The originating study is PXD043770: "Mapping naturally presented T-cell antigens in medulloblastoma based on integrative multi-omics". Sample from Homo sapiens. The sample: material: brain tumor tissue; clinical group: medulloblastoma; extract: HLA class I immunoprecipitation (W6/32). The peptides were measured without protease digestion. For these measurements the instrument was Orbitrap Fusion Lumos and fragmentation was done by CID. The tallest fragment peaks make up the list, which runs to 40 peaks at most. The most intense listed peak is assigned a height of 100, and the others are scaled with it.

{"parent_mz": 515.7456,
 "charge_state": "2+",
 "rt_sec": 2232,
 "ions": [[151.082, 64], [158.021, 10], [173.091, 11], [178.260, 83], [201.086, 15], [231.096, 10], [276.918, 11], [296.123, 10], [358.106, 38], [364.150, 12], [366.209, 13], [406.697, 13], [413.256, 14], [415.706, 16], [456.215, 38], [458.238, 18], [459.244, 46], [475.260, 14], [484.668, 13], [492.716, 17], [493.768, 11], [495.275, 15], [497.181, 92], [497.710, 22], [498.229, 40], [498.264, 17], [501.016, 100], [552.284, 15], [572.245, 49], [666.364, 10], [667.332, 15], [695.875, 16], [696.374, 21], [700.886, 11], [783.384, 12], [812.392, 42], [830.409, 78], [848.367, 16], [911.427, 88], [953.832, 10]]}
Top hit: AEYAHPLET
Confidence in the match: confident
PTMs: none | Theoretical neutral mass: 1029.4767 Da | Intensity explained: 38% | Cleavages seen: 4 of 8 | Protein match: Methylsterol monooxygenase 1 (MSMO1, Q15800) | Protein positions: 184-192 | Neutral mass: 1029.477 Da | Residues the ladder does not order: A1-E2, A4-H5, P6-E8
Explained peaks: a2 = 173.091 | b2 = 201.086 | y2-18 = 231.096 | b3 = 364.150 | y7-18^2+ = 406.697 | y7^2+ = 415.706 | b8^2+ = 456.215 | y4 = 459.244 | b5 = 572.245 | y6 = 667.332 | y7-18 = 812.392 | y7 = 830.409 | b8 = 911.427